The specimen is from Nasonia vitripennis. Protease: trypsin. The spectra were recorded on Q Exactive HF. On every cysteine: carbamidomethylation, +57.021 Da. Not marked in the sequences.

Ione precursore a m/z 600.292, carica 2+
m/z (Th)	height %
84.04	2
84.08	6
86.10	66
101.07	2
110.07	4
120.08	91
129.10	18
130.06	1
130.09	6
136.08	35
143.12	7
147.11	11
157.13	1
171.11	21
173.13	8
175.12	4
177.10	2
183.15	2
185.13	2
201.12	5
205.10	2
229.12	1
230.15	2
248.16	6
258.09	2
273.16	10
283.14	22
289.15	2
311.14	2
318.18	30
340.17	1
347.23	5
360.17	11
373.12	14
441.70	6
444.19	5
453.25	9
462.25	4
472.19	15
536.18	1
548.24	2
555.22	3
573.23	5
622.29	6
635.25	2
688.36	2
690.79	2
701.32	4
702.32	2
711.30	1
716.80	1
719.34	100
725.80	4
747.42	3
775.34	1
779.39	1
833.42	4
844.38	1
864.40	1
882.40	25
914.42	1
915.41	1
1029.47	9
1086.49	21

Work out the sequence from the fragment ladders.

The neutral mass calculated from the precursor m/z 600.292 and charge 2+ is 1198.569 Da.

Reading the y ions from the C-terminus, with water plus a proton (19.018) as the start:
y1 147.11: +128.09 = K
y2 248.16: +101.05 = T
y3 347.23: +99.07 = V
y4 462.25: +115.02 = D
y5 622.29: +160.04 = C(+57.02)
y6 719.34: +97.05 = P
y7 882.40: +163.06 = Y
y8 1029.47: +147.07 = F
y9 1086.49: +57.02 = G
Step from the last y ion to MH+: 113.09 = L/I

The b series is read from the N-terminus and starts from a proton (1.007):
b2 171.11: +170.10 = a gap, perhaps A + V, or G + L/I
b3 318.18: +147.07 = F

With a calculated mass of 1198.569 Da, IGFYPCDVTK is the matched peptide. Note that the steps do not separate L from I.

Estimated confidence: 0.99
Fragment annotation: 84.08 immonium K-NH3 | 86.10 immonium L/I | 120.08 immonium F | 129.10 y(1)-H2O | 130.09 y(1)-NH3 | 136.08 immonium Y | 143.12 a(2) | 147.11 y(1) | 171.11 b(2) | 173.13 VT-CO internal | 177.10 GF-CO internal | 201.12 VT internal | 205.10 GF internal | 230.15 y(2)-H2O | 248.16 y(2) | 258.09 PC internal | 283.14 FY-CO internal | 311.14 FY internal | 318.18 b(3) | 347.23 y(3) | 360.17 y(6)^2 | 373.12 PCD internal | 441.70 y(7)^2 | 462.25 y(4) | 472.19 PCDV internal | 536.18 YPCD internal | 573.23 PCDVT internal | 622.29 y(5) | 701.32 y(6)-H2O | 719.34 y(6) | 864.40 y(7)-H2O | 882.40 y(7) | 1029.47 y(8) | 1086.49 y(9)